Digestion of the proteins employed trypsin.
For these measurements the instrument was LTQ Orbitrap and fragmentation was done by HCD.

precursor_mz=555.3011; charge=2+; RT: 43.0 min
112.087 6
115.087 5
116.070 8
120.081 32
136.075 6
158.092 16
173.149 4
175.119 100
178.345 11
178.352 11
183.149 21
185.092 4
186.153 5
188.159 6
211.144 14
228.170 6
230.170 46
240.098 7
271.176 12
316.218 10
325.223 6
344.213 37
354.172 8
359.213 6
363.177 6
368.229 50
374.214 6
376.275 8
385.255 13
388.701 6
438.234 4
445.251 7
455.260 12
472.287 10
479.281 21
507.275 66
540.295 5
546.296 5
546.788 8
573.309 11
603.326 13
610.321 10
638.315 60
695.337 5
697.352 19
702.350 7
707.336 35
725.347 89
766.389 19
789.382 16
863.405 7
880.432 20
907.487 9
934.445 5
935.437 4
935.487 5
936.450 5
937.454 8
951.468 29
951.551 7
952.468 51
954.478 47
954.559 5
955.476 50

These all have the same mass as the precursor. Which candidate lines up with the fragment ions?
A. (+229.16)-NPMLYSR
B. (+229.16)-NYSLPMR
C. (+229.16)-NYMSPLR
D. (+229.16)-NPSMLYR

Final answer: C, (+229.16)-NYMSPLR. The b and y ions that match come to 4 for A, 6 for B, 10 for C and 4 for D.

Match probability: 99%
Fragment assignments:
ion	m/z
y1+	175.119
b4+	725.347
b2+	507.275
b3+	638.315
y3-NH3+	368.229
tag ion	230.170
b1+	344.213
b4-H2O+	707.336
int(PL-CO)	183.149
a2+	479.281
a4+	697.352
y6+	766.389
y1-NH3+	158.092
int(PL)	211.144
y5+	603.326
y3+	385.255
y2-NH3+	271.176
y4-NH3+	455.260
a3+	610.321
y4+	472.287
a1+	316.218
a6+	907.487
prec-NH3++	546.788
immonium R-NH3	112.087
immonium Y	136.075
b6+	935.487
prec-H2O++	546.296
int(SP)	185.092